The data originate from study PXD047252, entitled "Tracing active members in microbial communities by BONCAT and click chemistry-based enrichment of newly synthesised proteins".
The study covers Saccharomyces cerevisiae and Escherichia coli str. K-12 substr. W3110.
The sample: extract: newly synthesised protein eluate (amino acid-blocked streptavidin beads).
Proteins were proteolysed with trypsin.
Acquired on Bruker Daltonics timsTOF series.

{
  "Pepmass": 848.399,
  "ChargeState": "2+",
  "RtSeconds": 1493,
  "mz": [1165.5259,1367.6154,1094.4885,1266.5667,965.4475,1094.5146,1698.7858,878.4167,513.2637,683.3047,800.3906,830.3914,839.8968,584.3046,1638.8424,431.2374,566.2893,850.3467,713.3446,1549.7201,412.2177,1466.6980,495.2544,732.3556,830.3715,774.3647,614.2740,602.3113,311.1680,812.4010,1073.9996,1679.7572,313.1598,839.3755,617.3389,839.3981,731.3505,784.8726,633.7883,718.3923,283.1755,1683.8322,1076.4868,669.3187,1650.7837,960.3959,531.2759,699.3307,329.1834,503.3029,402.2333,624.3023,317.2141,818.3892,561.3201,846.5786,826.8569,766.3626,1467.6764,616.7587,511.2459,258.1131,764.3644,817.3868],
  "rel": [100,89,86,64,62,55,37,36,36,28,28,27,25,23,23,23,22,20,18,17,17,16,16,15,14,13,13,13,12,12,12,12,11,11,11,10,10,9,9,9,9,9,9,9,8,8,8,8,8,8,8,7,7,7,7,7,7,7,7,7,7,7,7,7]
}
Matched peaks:
317.2141: y3
503.3029: y4
617.3389: y6
718.3923: y7
878.4167: y8
965.4475: y9
1094.4885: y10
1165.5259: y11
1266.5667: y12
633.7883: y12++
1367.6154: y13
1466.6980: y14
329.1834: b4
531.2759: b6
602.3113: b7
731.3505: b8
818.3892: b9
1549.7201: b16
1076.4868: y10-H2O
311.1680: b4-H2O
412.2177: b5-H2O
513.2637: b6-H2O
584.3046: b7-H2O
713.3446: b8-H2O
800.3906: b9-H2O
960.3959: b10-H2O
839.3981: precursor-H2O++
839.8968: precursor-NH3++
Candidate peptides:
  GATVTTAESC(cam)TGGWVAK, almost certain
Calculated mass: 1694.7934 Da
Bonds covered: 12 of 16
From protein: Nicotinamide-nucleotide amidohydrolase PncC (pncC, P0A6G3)
Measured neutral mass: 1694.783 Da
Order taken from the database: G1-T3, V15-A16